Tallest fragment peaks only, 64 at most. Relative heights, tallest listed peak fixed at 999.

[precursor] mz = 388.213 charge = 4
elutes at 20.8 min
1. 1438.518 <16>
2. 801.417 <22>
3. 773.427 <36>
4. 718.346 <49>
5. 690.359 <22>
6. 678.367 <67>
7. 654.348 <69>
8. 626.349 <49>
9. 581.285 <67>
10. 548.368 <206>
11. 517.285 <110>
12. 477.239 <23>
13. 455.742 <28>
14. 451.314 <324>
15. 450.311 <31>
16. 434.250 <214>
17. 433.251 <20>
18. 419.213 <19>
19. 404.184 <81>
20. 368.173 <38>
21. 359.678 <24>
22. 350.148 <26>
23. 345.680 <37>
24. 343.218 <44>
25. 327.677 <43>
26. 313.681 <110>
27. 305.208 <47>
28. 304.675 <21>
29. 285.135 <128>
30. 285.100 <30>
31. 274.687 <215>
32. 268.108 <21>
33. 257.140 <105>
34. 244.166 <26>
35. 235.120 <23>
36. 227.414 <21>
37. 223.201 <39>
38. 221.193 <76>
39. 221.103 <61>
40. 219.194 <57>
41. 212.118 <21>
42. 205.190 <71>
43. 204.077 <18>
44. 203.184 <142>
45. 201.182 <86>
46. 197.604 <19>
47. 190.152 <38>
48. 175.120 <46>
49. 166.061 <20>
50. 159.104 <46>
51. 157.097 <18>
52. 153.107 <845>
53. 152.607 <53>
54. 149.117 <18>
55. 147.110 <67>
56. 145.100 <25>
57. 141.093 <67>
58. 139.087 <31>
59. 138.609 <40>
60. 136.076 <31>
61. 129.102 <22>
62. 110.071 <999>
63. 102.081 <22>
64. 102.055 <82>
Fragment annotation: {"451.314": "y1 +K(itraq8)", "548.368": "y2 +P", "274.687": "y2^2+", "343.218": "y3^2+ +H", "434.250": "b1 +(itraq8)-E", "581.285": "b2 +M(ox)", "718.346": "b3 +H", "359.678": "b3^2+", "654.348": "b3-CH4SO", "801.417": "b4-CH4SO", "690.359": "a3", "517.285": "precursor^3+", "102.055": "imm E", "110.071": "imm H", "305.208": "cleaved tag"}
Ranking:
1. (itraq8)-EM(ox)HFHPK(itraq8), probability 0.99
Chemical formula: C56[13C]14H108N18[15N]2O17S | Calculated monoisotopic mass: 1548.8332 Da | Intensity explained: 46% | Bonds covered: 6 of 6 | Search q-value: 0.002 | Residues the ladder does not order: none

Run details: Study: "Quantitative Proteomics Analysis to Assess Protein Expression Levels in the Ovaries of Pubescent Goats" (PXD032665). In terms of species, the sample is from Capra hircus. Sample conditions: strain: Anhui white goat; material: ovary; itraq mix: prepubertal and pubertal ovaries. Cleavage enzyme: trypsin. Run on Q Exactive HF.